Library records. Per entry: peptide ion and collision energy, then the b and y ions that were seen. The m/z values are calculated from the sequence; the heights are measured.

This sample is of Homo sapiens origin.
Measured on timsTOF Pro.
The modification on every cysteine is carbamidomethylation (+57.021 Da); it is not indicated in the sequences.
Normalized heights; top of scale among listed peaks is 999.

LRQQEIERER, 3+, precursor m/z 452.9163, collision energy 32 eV
270.192	528 b2
304.162	603 y2
351.698	900 y5^2
480.249	818 y7^2
526.310	561 b4
544.278	999 y8^2
589.305	677 y4
655.352	413 b5
897.479	834 b7

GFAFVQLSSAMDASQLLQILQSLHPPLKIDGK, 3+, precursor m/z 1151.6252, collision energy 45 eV
522.271	587 b5
763.414	587 b7
843.999	787 y15^2
850.446	387 b8
867.530	225 y8
957.083	999 y17^2

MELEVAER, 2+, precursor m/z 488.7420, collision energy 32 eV
261.090	146 b2
304.162	454 y2
474.267	454 y4
603.310	718 y5
716.394	999 y6
845.436	275 y7